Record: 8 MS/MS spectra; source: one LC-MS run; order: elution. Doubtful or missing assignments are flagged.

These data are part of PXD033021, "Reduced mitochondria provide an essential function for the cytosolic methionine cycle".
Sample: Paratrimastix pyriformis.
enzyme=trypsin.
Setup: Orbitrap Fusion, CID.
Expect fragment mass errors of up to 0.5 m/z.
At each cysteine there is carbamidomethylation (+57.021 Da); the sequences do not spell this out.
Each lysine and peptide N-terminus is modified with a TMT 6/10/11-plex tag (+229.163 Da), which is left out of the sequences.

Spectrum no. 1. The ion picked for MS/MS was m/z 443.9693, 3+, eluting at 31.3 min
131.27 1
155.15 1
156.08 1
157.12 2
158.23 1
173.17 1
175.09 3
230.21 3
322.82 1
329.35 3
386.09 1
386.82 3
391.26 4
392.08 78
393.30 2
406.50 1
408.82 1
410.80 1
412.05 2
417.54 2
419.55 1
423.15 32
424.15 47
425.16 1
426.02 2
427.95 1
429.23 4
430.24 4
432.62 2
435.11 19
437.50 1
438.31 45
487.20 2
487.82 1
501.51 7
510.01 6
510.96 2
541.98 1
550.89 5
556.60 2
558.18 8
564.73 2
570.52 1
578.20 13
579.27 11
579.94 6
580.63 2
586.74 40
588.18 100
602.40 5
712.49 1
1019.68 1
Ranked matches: no confident match

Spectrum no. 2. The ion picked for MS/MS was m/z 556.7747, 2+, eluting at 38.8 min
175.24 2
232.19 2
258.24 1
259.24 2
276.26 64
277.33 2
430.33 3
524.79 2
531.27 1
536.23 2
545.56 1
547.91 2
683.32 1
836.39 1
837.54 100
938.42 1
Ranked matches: {"AEEYDTR": "85%", "another sequence or form": "15%"}
Modifications: only the fixed ones
Bond coverage: 3 of 6
Peak assignments:
175.24  y1
259.24  y2-17
276.26  y2
430.33  b2
536.23  y4-18
547.91  parent-18^2
837.54  b5
938.42  b6

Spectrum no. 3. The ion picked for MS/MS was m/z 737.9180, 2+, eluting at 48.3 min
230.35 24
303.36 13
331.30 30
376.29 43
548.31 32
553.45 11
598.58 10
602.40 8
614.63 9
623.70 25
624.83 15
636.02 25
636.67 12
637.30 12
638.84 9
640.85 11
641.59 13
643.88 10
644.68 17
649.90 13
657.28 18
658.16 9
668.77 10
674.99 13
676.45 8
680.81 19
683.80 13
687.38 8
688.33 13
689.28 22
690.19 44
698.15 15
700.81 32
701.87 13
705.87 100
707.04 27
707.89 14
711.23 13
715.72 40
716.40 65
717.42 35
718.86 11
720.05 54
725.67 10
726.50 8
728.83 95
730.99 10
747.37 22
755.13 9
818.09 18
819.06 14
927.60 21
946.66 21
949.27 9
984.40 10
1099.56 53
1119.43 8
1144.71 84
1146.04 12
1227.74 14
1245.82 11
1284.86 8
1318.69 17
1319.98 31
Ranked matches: {"TPTQAAQGDK": "99%"}
Modifications: only the fixed ones
Bond coverage: 8 of 9
Peak assignments:
303.36  a1
331.30  b1
376.29  y1
548.31  y3
657.28  b4
658.16  b4+i
676.45  y4
728.83  parent-18^2
747.37  y5
927.60  b7
946.66  y7
984.40  b8
1099.56  b9
1144.71  y9

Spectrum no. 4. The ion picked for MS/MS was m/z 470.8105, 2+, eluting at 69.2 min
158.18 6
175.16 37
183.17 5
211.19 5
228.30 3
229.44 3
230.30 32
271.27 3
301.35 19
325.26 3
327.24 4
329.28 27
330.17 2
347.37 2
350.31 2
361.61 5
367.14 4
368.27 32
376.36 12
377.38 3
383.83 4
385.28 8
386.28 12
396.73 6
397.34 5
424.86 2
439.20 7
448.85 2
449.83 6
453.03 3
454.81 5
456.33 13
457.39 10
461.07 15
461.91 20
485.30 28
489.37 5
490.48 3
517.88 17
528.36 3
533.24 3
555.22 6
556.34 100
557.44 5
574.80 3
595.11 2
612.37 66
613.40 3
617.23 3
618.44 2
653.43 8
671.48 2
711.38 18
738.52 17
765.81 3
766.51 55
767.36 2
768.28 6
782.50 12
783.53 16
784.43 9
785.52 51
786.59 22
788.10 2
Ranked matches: {"VGVAPLR": "95%"}
Modifications: only the fixed ones
Bond coverage: 6 of 6
Peak assignments:
158.18  y1-17
175.16  y1
271.27  y2-17
301.35  a1
329.28  b1
368.27  b2-18
385.28  y3
386.28  b2
439.20  y4-17
456.33  y4
461.91  parent-18^2
485.30  b3
528.36  a4
556.34  b4
557.44  b4+i
612.37  y6
613.40  y6+i
653.43  b5
738.52  a6
766.51  b6
767.36  b6+i

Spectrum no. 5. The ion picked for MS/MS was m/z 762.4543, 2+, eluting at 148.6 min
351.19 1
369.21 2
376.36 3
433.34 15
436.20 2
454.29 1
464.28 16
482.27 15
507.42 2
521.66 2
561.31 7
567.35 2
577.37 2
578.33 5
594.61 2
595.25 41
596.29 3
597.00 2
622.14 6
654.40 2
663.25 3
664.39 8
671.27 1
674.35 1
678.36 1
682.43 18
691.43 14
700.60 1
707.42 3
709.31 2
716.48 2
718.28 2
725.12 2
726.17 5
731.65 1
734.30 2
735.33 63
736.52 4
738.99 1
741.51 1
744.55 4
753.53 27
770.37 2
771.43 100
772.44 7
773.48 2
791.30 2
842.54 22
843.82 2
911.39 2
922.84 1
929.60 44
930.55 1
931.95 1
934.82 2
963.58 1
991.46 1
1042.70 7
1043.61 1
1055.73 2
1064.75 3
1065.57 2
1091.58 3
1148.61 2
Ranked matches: not identified

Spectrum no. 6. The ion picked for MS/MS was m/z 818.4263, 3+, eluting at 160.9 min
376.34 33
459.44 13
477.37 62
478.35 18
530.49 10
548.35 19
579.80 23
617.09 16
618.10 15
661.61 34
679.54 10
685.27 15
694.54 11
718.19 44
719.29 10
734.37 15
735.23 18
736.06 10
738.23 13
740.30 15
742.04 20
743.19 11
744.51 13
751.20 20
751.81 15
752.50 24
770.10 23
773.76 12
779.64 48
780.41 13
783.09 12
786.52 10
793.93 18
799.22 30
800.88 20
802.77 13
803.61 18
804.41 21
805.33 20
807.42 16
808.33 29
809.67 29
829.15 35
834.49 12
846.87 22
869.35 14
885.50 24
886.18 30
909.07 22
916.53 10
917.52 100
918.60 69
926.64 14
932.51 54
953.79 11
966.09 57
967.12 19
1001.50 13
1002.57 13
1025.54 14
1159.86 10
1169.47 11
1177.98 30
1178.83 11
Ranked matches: not identified

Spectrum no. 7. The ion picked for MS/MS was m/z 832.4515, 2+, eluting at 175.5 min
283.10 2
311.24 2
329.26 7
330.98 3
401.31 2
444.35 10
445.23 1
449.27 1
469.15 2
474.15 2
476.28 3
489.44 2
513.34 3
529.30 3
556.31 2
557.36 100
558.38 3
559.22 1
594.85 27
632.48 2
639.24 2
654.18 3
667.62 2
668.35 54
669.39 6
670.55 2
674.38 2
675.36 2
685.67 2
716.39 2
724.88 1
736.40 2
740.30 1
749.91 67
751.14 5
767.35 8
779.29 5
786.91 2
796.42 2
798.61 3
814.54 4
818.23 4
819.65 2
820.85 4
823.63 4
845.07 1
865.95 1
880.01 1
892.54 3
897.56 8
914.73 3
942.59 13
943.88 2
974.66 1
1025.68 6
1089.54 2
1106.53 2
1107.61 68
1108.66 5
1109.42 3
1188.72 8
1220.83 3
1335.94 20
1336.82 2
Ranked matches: none found

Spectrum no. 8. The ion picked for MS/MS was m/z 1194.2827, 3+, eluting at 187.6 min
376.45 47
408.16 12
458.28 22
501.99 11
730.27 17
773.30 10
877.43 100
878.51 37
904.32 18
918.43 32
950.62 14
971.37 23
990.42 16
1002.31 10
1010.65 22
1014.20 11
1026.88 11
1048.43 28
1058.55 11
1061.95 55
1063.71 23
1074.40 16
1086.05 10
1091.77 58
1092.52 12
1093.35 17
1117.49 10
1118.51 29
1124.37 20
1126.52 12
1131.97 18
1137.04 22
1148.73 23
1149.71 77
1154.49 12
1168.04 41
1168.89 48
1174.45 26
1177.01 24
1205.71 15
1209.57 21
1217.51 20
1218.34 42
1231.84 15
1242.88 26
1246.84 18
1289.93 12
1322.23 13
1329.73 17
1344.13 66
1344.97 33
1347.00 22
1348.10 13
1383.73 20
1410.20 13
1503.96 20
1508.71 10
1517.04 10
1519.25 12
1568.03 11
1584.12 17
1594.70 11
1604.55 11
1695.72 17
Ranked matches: {"DIPSYLQQFDADALDEAIVVGTIDADEAK": "90%"}
Modifications: only the fixed ones
Bond coverage: 13 of 28
Peak assignments:
376.45  y1
458.28  b2
877.43  y6
878.51  y6+i
904.32  b14^2
918.43  b6
990.42  y7
1061.95  b17^2
1091.77  y8
1118.51  b18^2
1148.73  y9
1168.04  b19^2
1217.51  b20^2
1329.73  y11-17
1344.13  b23-18^2
1347.00  y11
1348.10  y11+i
1410.20  b24^2
1568.03  b27^2